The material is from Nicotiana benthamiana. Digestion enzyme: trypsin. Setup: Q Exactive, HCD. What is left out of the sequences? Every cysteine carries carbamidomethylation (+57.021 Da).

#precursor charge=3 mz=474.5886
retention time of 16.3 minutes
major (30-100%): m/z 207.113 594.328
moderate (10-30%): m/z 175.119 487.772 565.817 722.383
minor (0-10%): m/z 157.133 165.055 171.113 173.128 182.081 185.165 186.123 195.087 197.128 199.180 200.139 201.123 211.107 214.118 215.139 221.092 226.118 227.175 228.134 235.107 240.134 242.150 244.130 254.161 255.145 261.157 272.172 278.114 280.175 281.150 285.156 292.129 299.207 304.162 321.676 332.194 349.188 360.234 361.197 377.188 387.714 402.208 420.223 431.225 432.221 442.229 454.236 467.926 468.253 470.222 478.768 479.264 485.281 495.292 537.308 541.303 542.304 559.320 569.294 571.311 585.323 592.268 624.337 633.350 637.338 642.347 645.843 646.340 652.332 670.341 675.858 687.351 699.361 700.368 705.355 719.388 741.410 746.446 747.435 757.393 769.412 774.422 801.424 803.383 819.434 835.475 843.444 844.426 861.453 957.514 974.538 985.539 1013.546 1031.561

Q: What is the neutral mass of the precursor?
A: It is 1420.744 Da, since (m/z − 1.00728) × 3 gives that value.

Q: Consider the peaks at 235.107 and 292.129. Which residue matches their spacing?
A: The interval measures 57.022 and matches glycine (G), residue mass 57.021.

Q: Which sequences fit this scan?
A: AYGGVLSGSAVRER [very high, 99%]

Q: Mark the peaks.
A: 171.113 (internal-AV), 173.128 (internal-LS-CO), 175.119 (y1), 201.123 (internal-LS), 207.113 (a2), 214.118 (internal-GGV), 221.092 (internal-YG), 235.107 (b2), 278.114 (internal-YGG), 292.129 (b3), 304.162 (y2), 387.714 (y7^2), 478.768 (y9-H2O^2), 479.264 (y9-NH3^2), 487.772 (y9^2), 537.308 (y10^2), 542.304 (y4-NH3), 565.817 (y11^2), 585.323 (y12-H2O^2), 594.328 (y12^2), 675.858 (y13^2), 687.351 (b8-H2O), 700.368 (y6-NH3), 705.355 (b8), 757.393 (y7-NH3), 774.422 (y7), 843.444 (y8-H2O), 844.426 (y8-NH3), 861.453 (y8), 957.514 (y9-NH3), 974.538 (y9)

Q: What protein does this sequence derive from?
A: Large ribosomal subunit protein eL34 (RPL34, P41098, Nicotiana tabacum), residues 77 to 90 (not unique: other genes encoding it, 5).

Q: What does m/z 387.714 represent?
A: The ion y7^2 accounts for m/z 387.714: the last 7 residues (GSAVRER), charge 2+.